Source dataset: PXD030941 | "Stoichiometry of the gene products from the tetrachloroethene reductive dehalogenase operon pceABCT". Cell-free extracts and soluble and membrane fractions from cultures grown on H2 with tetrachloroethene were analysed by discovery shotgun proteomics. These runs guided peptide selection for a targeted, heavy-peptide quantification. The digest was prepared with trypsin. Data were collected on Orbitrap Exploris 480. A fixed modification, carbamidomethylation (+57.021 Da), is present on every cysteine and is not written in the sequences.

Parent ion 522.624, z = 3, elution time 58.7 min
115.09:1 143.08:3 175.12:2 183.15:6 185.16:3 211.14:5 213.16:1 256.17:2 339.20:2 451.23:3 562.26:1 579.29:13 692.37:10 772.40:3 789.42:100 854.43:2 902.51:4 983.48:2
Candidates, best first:
#1 IVLGTVEGDIHDIGK: low, 45%
#2 IVLGTVEGDLHDIGK: very low, 10%
Measured neutral mass: 1564.850 Da
Identified fragments for the first candidate:
854.43  y8
983.48  y9
213.16  b2
185.16  a2
Likely also present: AAIPLQFER (2+), giving b2 143.08, y1 175.12, b3 256.17, y3 451.23, y4 579.29, y5 692.37, y6 789.42, y7 902.51